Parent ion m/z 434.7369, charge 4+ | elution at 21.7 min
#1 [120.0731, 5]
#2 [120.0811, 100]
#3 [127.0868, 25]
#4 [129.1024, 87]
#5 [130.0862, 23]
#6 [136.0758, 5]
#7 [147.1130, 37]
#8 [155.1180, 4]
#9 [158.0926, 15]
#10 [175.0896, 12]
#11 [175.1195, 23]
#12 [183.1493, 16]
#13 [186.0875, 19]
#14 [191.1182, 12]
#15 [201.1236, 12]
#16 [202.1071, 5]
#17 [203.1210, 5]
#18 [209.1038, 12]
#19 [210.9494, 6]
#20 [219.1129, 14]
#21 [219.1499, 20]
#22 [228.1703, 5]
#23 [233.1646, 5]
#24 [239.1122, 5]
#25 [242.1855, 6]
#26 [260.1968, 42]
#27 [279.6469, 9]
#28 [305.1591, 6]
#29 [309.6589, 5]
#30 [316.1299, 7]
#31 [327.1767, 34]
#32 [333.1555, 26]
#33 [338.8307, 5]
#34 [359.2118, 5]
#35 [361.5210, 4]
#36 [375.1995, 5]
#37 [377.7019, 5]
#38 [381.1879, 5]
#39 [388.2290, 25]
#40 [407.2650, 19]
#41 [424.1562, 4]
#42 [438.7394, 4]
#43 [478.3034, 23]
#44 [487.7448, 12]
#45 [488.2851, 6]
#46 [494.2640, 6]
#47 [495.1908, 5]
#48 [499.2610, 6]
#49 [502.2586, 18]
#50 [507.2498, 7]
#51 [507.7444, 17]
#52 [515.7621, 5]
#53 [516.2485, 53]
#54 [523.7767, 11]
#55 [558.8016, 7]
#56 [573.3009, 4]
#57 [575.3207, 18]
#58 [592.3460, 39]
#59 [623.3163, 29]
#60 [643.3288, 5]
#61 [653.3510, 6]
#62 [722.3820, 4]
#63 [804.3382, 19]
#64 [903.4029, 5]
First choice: KVTAHAHGGDGINAFLK
ID confidence: confident, 99%
Other contenders: -
Modified residues: none | Formula: C77H122N24O22 | Explained intensity: 47% | Bond coverage: 7 of 16 | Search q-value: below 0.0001 | Organism: Caulobacter vibrioides | Precursor neutral mass: 1734.918 Da | Order not shown by the fragments: K1-V2, T3-D10, G11-I12
Ions assigned: imm(F) (120.0811); y1-18 (129.1024); y1-17 (130.0862); y1 (147.1130); b2 (228.1703); y2-18 (242.1855); y2 (260.1968); internal NAF (333.1555); internal TAHA (381.1879); y3 (407.2650); y4 (478.3034); b10(2+) (487.7448); b11-18(2+) (507.2498); b11-17(2+) (507.7444); y5-17 (575.3207); y5 (592.3460)

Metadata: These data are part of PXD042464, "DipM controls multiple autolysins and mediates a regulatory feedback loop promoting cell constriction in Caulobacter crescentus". Sample source (organism): Caulobacter vibrioides. Formaldehyde-crosslinked cells grown in M2G with xylose were lysed (French press, Triton X-100), anti-FLAG magnetic bead pull-down, on-bead trypsin digestion, C18 cleanup, LC-MS/MS on Q Exactive Plus. Proteins were cut into peptides with trypsin. Instrument and fragmentation method: Q Exactive Plus, HCD.